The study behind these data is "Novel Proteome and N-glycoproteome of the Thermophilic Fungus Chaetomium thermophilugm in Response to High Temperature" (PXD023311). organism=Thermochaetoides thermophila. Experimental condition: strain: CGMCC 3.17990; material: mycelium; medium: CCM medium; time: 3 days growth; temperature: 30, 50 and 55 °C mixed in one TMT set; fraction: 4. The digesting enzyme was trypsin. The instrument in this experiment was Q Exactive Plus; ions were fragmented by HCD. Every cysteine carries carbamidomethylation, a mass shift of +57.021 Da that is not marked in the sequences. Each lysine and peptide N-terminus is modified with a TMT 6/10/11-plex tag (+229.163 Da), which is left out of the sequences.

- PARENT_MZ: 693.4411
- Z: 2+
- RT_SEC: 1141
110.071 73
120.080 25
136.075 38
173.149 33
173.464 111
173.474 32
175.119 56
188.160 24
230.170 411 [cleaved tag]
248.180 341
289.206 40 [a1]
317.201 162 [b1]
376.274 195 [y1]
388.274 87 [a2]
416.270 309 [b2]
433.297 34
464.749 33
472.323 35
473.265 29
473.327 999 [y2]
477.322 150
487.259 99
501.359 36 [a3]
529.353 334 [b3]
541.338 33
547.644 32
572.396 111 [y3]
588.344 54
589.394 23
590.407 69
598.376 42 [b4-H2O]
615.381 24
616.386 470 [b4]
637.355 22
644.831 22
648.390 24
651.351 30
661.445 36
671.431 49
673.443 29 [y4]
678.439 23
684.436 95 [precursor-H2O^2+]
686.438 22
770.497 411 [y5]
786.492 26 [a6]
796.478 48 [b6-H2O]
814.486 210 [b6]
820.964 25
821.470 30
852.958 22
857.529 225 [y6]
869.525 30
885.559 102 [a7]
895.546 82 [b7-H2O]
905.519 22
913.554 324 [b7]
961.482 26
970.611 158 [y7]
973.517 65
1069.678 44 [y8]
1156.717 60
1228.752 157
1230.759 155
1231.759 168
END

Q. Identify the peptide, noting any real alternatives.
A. SVLSPTVPK (99%)